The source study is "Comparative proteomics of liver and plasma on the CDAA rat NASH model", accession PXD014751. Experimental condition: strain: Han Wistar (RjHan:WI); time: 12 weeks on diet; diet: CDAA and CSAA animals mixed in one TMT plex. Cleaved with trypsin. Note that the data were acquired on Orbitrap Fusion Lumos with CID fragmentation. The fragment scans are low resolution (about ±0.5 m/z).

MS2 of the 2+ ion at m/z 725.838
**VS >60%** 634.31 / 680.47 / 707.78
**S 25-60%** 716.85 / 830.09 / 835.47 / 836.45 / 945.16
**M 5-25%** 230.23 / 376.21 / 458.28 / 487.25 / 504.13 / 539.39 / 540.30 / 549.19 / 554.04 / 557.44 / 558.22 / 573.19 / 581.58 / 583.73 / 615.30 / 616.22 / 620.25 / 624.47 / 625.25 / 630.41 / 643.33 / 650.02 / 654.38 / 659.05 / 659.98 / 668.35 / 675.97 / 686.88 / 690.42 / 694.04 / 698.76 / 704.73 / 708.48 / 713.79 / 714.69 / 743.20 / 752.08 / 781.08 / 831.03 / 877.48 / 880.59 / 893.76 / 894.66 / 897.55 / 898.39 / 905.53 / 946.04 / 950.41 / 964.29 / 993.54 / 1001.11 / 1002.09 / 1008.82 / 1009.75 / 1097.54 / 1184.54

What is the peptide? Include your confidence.
(tmt)-SGLQGYDM(ox)STF (99%)

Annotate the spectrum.
487.25 b3 | 615.30 b4 | 616.22 y5 | 654.38 b5-H2O | 716.85 precursor-H2O 2+ | 835.47 b6 | 950.41 b7 | 964.29 y8 | 1097.54 b8 | 1184.54 b9

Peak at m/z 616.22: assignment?
m/z 616.22, ion y5, the last 5 residues (DMSTF), charge 1+.